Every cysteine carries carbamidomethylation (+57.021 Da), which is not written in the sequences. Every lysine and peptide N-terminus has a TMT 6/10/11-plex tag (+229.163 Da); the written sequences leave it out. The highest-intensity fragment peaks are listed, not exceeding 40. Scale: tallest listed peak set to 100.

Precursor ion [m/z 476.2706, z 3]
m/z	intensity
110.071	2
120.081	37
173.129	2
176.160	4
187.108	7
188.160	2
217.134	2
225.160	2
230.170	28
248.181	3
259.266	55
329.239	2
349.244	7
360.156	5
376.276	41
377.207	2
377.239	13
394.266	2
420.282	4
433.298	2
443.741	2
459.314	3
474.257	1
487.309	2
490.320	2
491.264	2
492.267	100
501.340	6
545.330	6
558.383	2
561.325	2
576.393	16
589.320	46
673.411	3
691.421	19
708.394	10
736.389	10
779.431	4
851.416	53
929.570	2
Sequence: FDPFDVTK
Assignment confidence: 99%
Mods: only the fixed ones
Elemental formula: C62[13C]8H105N11[15N]2O18
Mass error: -0.7 ppm
Explained intensity: 77%
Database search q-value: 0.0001
Protein: Vegetative catalase (katA, P26901)
Neutral mass: 1425.790 Da
Order not fixed by the main ion series: V6-T7
Fragment assignments:
110.071	2	unknown
120.081	37	Imm-F
173.129	2	unknown
176.160	4	unknown
187.108	7	unknown
188.160	2	unknown
217.134	2	unknown
225.160	2	unknown
230.170	28	intact tag
248.181	3	unknown
259.266	55	unknown
329.239	2	unknown
349.244	7	a1
360.156	5	int(DPF)
376.276	41	y1
377.207	2	unknown
377.239	13	b1
394.266	2	unknown
420.282	4	unknown
433.298	2	unknown
443.741	2	unknown
459.314	3	y2-H2O
474.257	1	b2-H2O
487.309	2	unknown
490.320	2	unknown
491.264	2	unknown
492.267	100	b2
501.340	6	unknown
545.330	6	unknown
558.383	2	y3-H2O
561.325	2	a3
576.393	16	y3
589.320	46	b3
673.411	3	y4-H2O
691.421	19	y4
708.394	10	a4
736.389	10	b4
779.431	4	unknown
851.416	53	b5
929.570	2	unknown

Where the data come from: This one is from Bacillus subtilis PY79. Sample conditions: strain: PY79; material: mature spores; extract: high pH reversed-phase peptide fraction; fraction: 5. The protease here was trypsin. Acquisition was done on Orbitrap Fusion.